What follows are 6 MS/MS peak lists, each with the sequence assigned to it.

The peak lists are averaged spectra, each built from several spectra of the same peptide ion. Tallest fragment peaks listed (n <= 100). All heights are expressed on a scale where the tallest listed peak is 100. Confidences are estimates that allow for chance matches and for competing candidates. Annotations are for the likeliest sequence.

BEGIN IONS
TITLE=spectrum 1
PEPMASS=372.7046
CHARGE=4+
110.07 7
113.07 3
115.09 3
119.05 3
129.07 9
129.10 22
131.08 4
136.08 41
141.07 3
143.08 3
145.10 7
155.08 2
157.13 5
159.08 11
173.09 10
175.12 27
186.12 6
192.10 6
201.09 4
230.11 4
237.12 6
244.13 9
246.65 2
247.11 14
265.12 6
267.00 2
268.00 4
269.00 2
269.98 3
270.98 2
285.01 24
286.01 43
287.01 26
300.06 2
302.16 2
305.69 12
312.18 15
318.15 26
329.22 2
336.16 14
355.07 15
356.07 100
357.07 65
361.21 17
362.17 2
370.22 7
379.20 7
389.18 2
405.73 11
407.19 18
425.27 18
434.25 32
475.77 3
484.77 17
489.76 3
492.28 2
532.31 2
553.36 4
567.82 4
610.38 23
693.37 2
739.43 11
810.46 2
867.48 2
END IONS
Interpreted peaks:
175.12  y(1)
312.18  y(2)
425.27  y(3)
553.36  y(4)
610.38  y(5)
305.69  y(5)++
739.43  y(6)
370.22  y(6)++
810.46  y(7)
405.73  y(7)++
867.48  y(8)
434.25  y(8)++
484.77  y(9)++
361.21  y(10)+++
265.12  b(2)
336.16  b(3)
407.19  b(4)
475.77  y(9)-H2O++
532.31  y(10)-H2O++
567.82  y(11)-H2O++
247.11  b(2)-H2O
318.15  b(3)-H2O
389.18  b(4)-H2O
237.12  a(2)
379.20  a(4)
115.09  int AA-CO
129.07  int GA
131.08  int TG-CO
141.07  int TG-H2O
143.08  int AA
145.10  int TA-CO
155.08  int TA-H2O
159.08  int TG
173.09  int TA
186.12  int GK
201.09  int AE
230.11  int TGA
244.13  int TAA
110.07  immonium H
136.08  immonium Y
Candidate: YTAAITGAEGKIHR
Assignment confidence: 99%
Molecular formula: C65H106N20O20 | Intensity explained: 55% | Taxon: Escherichia coli

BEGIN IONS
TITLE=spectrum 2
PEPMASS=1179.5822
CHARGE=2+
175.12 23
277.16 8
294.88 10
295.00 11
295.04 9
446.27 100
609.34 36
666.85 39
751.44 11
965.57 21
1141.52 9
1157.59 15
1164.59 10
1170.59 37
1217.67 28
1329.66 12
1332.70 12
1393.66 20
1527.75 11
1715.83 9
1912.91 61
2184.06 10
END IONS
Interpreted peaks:
175.12  y(1)
446.27  y(4)
1217.67  y(11)
609.34  y(11)++
1332.70  y(12)
666.85  y(12)++
277.16  b(2)
1141.52  b(10)
1912.91  b(17)
2184.06  b(20)
1527.75  y(14)-NH3
1715.83  y(16)-NH3
1170.59  prec-H2O++
Candidate: YLYSVTSPDDSLRQATDSALR
Assignment confidence: 90%
Molecular formula: C101H160N28O37 | Intensity explained: 77% | Taxon: Escherichia coli

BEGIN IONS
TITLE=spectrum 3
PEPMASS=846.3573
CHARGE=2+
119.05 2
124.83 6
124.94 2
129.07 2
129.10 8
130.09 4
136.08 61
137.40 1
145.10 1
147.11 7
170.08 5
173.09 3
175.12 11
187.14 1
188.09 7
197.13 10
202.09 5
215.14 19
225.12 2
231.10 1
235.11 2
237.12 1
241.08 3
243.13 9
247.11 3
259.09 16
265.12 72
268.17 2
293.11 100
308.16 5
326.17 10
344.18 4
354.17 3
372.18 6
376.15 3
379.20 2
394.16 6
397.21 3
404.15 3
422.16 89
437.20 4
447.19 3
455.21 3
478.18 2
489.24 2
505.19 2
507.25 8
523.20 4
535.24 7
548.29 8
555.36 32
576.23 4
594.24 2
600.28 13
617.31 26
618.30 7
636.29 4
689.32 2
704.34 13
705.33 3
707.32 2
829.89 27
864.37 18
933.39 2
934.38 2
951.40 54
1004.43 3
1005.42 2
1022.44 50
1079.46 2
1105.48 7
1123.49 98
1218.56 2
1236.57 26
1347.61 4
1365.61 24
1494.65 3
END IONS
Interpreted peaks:
147.11  y(1)
548.29  y(5)
293.11  b(2)
422.16  b(3)
535.24  b(4)
636.29  b(5)
707.32  b(6)
129.10  y(1)-H2O
130.09  y(1)-NH3
404.15  b(3)-H2O
689.32  b(6)-H2O
265.12  a(2)
394.16  a(3)
507.25  a(4)
326.17  int EIT-H2O
344.18  int EIT
354.17  int EEI-H2O
372.18  int EEI
136.08  immonium Y
Candidate: YEEITASC(+57.02)SCGNVMK
Assignment confidence: 99%
Molecular formula: C68H110N18O26S3 | Intensity explained: 41% | Taxon: Escherichia coli

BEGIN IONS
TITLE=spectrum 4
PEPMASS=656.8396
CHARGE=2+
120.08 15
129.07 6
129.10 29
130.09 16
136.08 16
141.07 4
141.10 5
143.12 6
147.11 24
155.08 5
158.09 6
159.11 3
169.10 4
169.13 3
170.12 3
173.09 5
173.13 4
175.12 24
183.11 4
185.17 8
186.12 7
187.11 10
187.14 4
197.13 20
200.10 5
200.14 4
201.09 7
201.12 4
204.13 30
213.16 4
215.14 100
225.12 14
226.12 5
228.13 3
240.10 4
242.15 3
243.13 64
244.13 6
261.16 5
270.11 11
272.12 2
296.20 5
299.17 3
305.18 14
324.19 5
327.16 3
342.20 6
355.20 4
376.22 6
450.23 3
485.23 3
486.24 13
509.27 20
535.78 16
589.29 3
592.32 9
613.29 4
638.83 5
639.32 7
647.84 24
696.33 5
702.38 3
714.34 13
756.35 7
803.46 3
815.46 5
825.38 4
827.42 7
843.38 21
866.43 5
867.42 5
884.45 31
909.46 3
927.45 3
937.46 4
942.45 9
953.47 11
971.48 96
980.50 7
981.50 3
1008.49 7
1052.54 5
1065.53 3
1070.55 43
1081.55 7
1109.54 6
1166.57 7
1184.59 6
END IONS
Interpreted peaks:
169.10  y(1)
226.12  y(2)
327.16  y(3)
485.23  y(5)
613.29  y(6)
714.34  y(7)
827.42  y(8)
884.45  y(9)
971.48  y(10)
1070.55  y(11)
535.78  y(11)++
592.32  y(12)++
243.13  b(2)
342.20  b(3)
696.33  y(7)-H2O
866.43  y(9)-H2O
867.42  y(9)-NH3
953.47  y(10)-H2O
1052.54  y(11)-H2O
225.12  b(2)-H2O
324.19  b(3)-H2O
215.14  a(2)
647.84  prec-H2O++
155.08  int AT-H2O
159.11  int VS-CO
173.09  int AT
185.17  int LV-CO
187.11  int VS
213.16  int LV
244.13  b(2) iso1
Candidate: ELVSGLTQSATGK + a sodium ion in place of a proton (+21.982 Da) (site open)
Assignment confidence: 99%
Taxon: Escherichia coli

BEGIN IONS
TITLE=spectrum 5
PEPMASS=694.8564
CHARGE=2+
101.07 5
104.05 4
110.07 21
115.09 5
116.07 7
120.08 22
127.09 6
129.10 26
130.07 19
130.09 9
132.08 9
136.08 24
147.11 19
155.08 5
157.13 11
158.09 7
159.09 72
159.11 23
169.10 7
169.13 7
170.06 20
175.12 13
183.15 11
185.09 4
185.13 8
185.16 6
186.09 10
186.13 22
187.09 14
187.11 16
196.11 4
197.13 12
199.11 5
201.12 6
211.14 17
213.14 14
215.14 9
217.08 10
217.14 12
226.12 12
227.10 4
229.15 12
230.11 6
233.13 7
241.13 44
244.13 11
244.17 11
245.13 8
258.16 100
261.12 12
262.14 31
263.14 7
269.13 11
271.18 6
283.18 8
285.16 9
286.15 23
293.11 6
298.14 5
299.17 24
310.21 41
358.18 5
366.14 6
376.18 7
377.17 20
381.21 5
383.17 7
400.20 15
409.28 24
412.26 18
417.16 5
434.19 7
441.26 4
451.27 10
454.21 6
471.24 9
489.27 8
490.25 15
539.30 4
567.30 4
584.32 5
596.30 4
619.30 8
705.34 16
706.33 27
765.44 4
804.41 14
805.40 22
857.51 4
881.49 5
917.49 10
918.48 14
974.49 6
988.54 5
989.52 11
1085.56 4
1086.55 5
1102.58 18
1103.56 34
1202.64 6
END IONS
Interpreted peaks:
147.11  y(1)
262.14  y(2)
377.17  y(3)
490.25  y(4)
619.30  y(5)
706.33  y(6)
805.40  y(7)
918.48  y(8)
989.52  y(9)
1103.56  y(10)
1202.64  y(11)
286.15  b(2)
400.20  b(3)
471.24  b(4)
584.32  b(5)
129.10  y(1)-H2O
130.09  y(1)-NH3
244.13  y(2)-H2O
1085.56  y(10)-H2O
1086.55  y(10)-NH3
383.17  b(3)-NH3
454.21  b(4)-NH3
567.30  b(5)-NH3
258.16  a(2)
285.16  int VNA
299.17  int NAL
159.09  immonium W
263.14  y(2) iso1
Candidate: WVNALVSELN(+0.98)DK
Assignment confidence: 99%
Molecular formula: C62H97N15O21 | Intensity explained: 41% | Taxon: Escherichia coli

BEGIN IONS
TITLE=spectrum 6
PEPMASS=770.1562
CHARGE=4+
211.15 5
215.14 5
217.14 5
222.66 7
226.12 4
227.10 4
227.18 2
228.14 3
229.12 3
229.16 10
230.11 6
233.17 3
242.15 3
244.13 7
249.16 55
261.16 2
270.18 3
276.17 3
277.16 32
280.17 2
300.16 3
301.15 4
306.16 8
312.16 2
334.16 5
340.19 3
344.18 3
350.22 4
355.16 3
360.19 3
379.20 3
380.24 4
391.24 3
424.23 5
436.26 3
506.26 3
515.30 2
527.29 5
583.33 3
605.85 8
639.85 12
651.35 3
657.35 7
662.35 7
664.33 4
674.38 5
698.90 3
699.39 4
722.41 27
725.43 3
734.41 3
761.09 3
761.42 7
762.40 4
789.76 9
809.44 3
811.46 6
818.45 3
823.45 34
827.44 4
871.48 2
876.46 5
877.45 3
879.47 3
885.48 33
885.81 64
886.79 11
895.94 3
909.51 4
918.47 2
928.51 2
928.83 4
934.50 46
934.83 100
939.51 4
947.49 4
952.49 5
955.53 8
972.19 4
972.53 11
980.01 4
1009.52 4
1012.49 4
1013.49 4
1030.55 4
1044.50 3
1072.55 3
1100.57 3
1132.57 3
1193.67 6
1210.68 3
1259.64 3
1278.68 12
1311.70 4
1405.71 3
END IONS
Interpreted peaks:
222.66  y(3)++
280.17  y(4)++
436.26  y(7)++
1210.68  y(10)
605.85  y(10)++
698.90  y(11)++
734.41  y(12)++
955.53  y(16)++
722.41  y(18)+++
789.76  y(20)+++
823.45  y(21)+++
885.48  y(22)+++
934.50  y(23)+++
972.19  y(24)+++
277.16  b(2)
424.23  b(3)
1012.49  b(8)
1193.67  y(10)-NH3
249.16  a(2)
340.19  int PLE
699.39  y(11)++ iso1
885.81  y(22)+++ iso1
934.83  y(23)+++ iso1
972.53  y(24)+++ iso1
1013.49  b(8) iso1
Candidate: YLFWTSDVRPMTIAWPLEIAQDLRR
Assignment confidence: 99%
Molecular formula: C143H217N37O37S | Intensity explained: 62% | Taxon: Escherichia coli

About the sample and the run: The origin of the sample is Escherichia coli. Fragmentation used: HCD.